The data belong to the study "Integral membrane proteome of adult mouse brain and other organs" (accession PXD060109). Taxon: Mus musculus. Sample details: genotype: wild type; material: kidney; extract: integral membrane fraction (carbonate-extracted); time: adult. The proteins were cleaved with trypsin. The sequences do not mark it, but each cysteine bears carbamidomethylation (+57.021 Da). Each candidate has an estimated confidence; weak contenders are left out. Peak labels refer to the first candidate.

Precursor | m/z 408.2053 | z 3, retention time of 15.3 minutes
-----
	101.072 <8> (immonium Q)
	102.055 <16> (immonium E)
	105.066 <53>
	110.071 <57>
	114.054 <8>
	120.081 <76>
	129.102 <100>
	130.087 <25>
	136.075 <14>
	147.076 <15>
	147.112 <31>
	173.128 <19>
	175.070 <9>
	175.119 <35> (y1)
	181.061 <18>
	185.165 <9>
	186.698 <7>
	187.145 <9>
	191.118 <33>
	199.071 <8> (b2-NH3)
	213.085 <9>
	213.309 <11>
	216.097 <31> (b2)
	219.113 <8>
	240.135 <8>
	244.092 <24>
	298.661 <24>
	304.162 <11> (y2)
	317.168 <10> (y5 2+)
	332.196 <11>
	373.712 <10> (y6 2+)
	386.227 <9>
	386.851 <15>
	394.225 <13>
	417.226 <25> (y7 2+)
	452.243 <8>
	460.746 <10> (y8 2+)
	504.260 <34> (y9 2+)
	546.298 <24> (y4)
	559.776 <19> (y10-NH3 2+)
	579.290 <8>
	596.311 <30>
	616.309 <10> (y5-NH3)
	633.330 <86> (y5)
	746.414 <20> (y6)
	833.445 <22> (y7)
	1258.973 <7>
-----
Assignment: SQSSSISNKER
How sure: 99%
Modified residues: none; Chemical formula: C47H83N17O21; Theoretical neutral mass: 1221.5949 Da; Precursor error: -0.7 ppm; Bond coverage: 8 of 10; Cleavage: one end was not made by the enzyme